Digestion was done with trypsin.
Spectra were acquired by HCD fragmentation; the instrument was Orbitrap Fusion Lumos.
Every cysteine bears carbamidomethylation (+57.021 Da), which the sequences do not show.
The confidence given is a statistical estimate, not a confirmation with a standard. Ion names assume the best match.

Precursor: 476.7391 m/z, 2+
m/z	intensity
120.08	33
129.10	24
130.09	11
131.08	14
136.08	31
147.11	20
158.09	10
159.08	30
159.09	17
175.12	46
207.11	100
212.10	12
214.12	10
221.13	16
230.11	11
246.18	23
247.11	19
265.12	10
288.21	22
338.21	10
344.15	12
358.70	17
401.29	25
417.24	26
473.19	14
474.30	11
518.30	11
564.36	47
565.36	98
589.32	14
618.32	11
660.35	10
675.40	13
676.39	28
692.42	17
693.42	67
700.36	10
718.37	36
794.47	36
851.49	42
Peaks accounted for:
mz,ion
120.08,imm(F)
129.10,y1-H2O
130.09,y1-NH3
147.11,y1
207.11,a2
246.18,y2
344.15,internal EN[+0.9840]V
473.19,internal EN[+0.9840]VE
474.30,y4
589.32,y5
700.36,y6-H2O
718.37,y6
Peptide matches:
1. SFEN[+0.9840]VEVK, probability 99%
Error: +9.1 ppm
Matched intensity: 30%
Cleavages seen: 5 of 7
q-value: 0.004
Neutral mass: 951.464 Da
Residues whose order the peaks leave open: S1-F2, V5-E6